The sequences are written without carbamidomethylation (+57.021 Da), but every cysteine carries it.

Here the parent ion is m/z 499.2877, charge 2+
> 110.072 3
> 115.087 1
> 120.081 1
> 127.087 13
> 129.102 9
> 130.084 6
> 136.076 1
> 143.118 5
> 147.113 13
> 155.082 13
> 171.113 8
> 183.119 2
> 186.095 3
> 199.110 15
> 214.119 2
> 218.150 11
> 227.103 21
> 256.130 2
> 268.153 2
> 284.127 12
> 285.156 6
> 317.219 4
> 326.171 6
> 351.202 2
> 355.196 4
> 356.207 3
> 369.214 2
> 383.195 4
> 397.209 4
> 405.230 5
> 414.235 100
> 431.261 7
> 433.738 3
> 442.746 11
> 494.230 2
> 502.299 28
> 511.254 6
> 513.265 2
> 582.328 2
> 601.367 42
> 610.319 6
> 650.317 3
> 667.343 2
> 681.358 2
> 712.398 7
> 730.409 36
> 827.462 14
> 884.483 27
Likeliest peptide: LGPEVANVAK [0.99]
Molecular formula: C44H76N12O14
Bond coverage: 9 of 9
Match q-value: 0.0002
Species: Homo sapiens
Measured neutral mass: 996.561 Da
Termini: one end was not made by the enzyme
Stretches of unproven order: none
What each peak is: 127.087 (GP-CO internal), 129.102 (y1-H2O+), 130.084 (y1-NH3+), 143.118 (a2+), 147.113 (y1+), 155.082 (GP internal), 171.113 (b2+), 214.119 (NV internal), 218.150 (y2+), 227.103 (PE internal), 285.156 (VAN internal), 317.219 (y3+), 326.171 (PEV internal), 369.214 (a4+), 383.195 (GPEV internal), 397.209 (b4+), 405.230 (y8-H2O++), 414.235 (y8++), 431.261 (y4+), 433.738 (y9-H2O++), 442.746 (y9++), 502.299 (y5+), 511.254 (PEVAN internal), 601.367 (y6+), 610.319 (PEVANV internal), 681.358 (b7+), 712.398 (y7-H2O+), 730.409 (y7+), 827.462 (y8+), 884.483 (y9+)

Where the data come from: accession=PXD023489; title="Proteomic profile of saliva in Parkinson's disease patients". Organism of origin: Homo sapiens. Experimental condition: material: saliva. Proteolysis was carried out with trypsin. MS used: Q Exactive.